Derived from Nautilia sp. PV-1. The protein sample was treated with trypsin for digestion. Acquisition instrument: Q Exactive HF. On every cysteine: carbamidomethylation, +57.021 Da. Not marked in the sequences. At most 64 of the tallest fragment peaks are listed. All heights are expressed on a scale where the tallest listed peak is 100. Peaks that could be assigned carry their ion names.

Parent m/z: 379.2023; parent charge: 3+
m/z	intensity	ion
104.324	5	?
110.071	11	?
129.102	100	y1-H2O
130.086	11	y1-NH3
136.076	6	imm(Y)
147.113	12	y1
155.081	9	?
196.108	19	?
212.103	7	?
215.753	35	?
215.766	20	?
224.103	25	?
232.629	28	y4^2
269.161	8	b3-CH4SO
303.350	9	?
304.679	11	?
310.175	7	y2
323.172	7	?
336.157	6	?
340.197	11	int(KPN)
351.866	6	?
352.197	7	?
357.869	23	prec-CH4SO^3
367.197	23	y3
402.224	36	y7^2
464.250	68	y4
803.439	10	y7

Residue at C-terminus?
Lysine, i.e. K.

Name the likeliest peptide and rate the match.
1) M[Oxidation]GKPNKPGYK	confident

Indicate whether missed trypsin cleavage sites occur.
Missed sites: 0.

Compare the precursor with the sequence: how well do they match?
The theoretical value, m/z 379.2025, yields a relative error of -0.4 ppm.

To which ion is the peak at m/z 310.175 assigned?
mz=310.175; ion=y2; description=the last 2 residues (YK), charge 1+